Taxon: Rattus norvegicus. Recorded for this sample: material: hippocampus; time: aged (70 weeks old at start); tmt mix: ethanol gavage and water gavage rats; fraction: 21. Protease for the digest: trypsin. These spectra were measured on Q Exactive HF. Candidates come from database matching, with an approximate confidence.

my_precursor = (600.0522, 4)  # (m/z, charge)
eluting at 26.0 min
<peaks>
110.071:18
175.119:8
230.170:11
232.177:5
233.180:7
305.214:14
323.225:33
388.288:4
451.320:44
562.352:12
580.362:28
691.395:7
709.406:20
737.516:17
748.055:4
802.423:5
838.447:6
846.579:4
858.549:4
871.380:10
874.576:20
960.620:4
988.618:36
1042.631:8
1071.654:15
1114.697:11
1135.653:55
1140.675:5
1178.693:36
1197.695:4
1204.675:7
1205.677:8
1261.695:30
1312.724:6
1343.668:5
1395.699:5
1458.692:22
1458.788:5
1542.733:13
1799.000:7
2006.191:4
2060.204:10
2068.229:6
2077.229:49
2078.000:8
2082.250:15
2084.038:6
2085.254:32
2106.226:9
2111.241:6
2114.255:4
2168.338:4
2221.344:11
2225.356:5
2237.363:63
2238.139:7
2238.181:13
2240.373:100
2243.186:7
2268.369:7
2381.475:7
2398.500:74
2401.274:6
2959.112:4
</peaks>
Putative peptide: [TMTpro]-K[TMTpro]HNM[Oxidation]C[Trioxidation]GDTEEEK[TMTpro]
Probability correct: 0.85
Other possibilities: other (0.15)
Precursor error: +1.1 ppm | Explained intensity: 32% | Backbone bonds with an ion: 10 of 11 | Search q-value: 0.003 | Residues whose order the peaks leave open: C5-G6
Marked peaks: y1 +K[TMTpro] at 451.320; y2 +E at 580.362; y3 +E at 709.406; y4 +E at 838.447; b1 +[TMTpro]-K[TMTpro] at 737.516; b2 +H at 874.576; b3 +N at 988.618; b4 +M[Oxidation] at 1135.653; b6 +C[Trioxidation]G at 1343.668; b7 +D at 1458.692; y2-H2O at 562.352; y3-H2O at 691.395; b4-CH4SO at 1071.654; a2 at 846.579; a3 at 960.620; Imm-H at 110.071; tag ion at 305.214